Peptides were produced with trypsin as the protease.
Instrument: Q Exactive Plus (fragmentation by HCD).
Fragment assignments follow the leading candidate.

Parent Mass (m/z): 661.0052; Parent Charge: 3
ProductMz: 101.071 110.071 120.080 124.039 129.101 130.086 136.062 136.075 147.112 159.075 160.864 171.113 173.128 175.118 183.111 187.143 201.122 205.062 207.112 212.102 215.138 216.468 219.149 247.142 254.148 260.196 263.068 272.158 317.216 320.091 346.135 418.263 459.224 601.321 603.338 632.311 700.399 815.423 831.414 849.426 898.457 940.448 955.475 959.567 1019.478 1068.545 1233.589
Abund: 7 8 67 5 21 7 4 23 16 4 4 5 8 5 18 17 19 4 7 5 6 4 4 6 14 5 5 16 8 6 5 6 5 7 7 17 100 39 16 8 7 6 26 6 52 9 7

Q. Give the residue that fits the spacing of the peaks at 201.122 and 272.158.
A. The spacing comes out at 71.036. That corresponds to alanine (A), residue mass 71.037.

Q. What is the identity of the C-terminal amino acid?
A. Residue: lysine (K).

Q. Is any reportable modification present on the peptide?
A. Yes. To report: oxidation on M11.

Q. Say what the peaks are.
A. 147.112 (y1+ +K), 260.196 (y2+ +L), 317.216 (y3+ +G), 418.263 (y4+ +T), 603.338 (y6+ +NA), 700.399 (y7+ +P), 815.423 (y8+ +D), 1019.478 (y10+ +GM[Oxidation]), 1233.589 (y12+ +TL), 201.122 (b2+ +IS), 272.158 (b3+ +A), 601.321 (b6+ +LTD), 849.426 (b8+ +FT), 129.101 (y1-H2O+), 130.086 (y1-NH3+), 898.457 (y9-CH4SO+), 955.475 (y10-CH4SO+), 183.111 (b2-H2O+), 254.148 (b3-H2O+), 831.414 (b8-H2O+), 173.128 (a2+), 159.075 (internal SA), 171.113 (internal LG), 187.143 (internal LT-CO), 205.062 (internal GM[Oxidation]), 212.102 (internal PN), 215.138 (internal LT), 263.068 (internal M[Oxidation]D), 320.091 (internal GM[Oxidation]D), 120.080 (immonium F)

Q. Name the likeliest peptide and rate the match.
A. ISALTDFTLGM[Oxidation]DPNATGLK
Conf.: 0.99

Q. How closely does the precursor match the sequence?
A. The calculated m/z comes out at 661.0031, for an error of +3.2 ppm.

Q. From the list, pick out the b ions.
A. b2, b3, b6 and b8.

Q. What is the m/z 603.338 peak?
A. The peak at m/z 603.338 is the ion y6+, which here means the last 6 residues (NATGLK), charge 1+.

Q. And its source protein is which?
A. Lipopolysaccharide/O-antigen transport protein (VC_0247, Q9KVA2), residues 117 to 135.